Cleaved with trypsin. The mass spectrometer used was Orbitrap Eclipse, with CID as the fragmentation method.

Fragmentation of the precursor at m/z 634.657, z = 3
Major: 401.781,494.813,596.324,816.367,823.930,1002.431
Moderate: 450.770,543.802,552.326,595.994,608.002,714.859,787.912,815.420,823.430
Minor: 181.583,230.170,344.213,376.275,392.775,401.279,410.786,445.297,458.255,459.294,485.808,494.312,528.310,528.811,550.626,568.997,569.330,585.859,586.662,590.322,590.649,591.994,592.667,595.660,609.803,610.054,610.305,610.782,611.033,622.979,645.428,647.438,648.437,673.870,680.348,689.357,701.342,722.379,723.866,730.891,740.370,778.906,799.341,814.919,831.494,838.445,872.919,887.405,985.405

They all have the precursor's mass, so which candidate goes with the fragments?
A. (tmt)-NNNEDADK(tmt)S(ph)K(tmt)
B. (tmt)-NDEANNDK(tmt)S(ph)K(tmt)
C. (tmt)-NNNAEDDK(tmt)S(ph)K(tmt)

A fits best. b and y ions matched in the spectrum: 10 for A, 7 for B and 7 for C.

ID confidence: 99%
Matched peaks:
376.275 y1
450.770 y3^2+
543.802 y5^2+
344.213 b1
458.255 b2
701.342 b4
816.367 b5
887.405 b6
1002.431 b7
680.348 b8^2+
445.297 y2-98
401.781 y3-98^2+
459.294 y4-98^2+
494.813 y5-98^2+
552.326 y6-98^2+
673.870 y8-98^2+
730.891 y9-98^2+
799.341 b5-17
985.405 b7-17
714.859 b9-98^2+
230.170 whole tag